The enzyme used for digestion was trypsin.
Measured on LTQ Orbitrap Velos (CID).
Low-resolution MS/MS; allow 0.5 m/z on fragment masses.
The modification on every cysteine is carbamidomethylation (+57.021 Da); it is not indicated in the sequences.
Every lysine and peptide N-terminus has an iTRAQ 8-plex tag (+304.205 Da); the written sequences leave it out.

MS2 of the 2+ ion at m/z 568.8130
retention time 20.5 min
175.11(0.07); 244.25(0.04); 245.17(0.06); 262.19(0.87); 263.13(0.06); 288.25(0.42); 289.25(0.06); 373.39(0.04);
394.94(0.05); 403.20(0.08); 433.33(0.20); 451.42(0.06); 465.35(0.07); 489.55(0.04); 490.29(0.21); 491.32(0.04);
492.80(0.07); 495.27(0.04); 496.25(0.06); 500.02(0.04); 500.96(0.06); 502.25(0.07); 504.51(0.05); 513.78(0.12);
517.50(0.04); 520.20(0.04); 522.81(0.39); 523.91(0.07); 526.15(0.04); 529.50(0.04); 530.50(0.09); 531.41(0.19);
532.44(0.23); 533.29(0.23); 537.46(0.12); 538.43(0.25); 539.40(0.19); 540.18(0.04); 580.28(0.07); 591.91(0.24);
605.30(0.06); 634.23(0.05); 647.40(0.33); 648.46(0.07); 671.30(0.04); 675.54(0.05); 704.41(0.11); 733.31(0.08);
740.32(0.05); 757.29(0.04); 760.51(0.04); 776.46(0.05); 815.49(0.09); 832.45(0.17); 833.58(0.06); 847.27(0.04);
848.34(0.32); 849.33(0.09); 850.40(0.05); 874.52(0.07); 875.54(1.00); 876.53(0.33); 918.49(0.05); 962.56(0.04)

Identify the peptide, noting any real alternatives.
1. QVDLDSR, 99%

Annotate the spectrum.
m/z 175.11: y1
m/z 244.25: y2-H2O
m/z 245.17: y2-NH3
m/z 262.19: y2
m/z 433.33: b1
m/z 490.29: y4
m/z 491.32: y4 M+1
m/z 532.44: b2
m/z 605.30: y5
m/z 647.40: b3
m/z 648.46: b3 M+1
m/z 704.41: y6
m/z 760.51: b4
m/z 875.54: b5
m/z 876.53: b5 M+1
m/z 962.56: b6

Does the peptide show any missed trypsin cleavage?
No missed sites.

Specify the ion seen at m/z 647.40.
m/z 647.40: b3, the first 3 residues (QVD), charge 1+.

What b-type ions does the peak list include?
b1, b2, b3, b4, b5 and b6.

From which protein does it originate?
RCR-type E3 ubiquitin transferase (Mycbp2, A0A8I6A2N3, Rattus norvegicus), residues 4018 to 4024.